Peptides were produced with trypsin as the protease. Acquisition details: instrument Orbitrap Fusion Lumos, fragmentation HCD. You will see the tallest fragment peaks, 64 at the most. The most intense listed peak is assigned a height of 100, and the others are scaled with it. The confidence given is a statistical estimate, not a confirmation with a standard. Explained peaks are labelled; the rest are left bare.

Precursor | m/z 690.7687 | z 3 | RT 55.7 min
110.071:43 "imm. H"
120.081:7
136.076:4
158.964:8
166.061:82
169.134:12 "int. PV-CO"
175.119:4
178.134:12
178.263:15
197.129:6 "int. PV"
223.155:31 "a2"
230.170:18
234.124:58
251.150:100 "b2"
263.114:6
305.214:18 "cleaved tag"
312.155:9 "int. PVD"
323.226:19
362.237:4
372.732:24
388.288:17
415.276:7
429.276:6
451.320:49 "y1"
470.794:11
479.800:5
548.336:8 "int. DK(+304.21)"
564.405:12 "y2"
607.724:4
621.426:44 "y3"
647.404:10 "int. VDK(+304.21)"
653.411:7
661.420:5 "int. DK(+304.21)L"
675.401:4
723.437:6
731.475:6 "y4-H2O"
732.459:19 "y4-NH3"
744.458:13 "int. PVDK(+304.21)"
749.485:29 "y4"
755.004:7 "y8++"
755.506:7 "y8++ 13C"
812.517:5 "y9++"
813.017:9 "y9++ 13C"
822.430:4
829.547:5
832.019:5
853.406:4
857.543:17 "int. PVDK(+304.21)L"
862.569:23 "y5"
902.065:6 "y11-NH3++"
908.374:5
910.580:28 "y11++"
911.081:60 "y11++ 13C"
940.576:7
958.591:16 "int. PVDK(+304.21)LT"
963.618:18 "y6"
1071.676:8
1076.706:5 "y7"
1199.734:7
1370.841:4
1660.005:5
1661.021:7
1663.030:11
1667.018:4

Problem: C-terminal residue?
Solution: That is lysine (K).

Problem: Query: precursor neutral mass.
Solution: 2069.284 Da, i.e. (m/z − 1.00728) × 3.

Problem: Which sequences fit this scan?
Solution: IHPVDK(+304.21)LTIQGLK(+304.21) (prob. 0.99)

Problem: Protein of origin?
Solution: Aconitate hydratase, mitochondrial (Aco2, Q99KI0), residues 718 to 730.

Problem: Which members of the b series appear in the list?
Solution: b2.

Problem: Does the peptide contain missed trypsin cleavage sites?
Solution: 1 missed, following K6.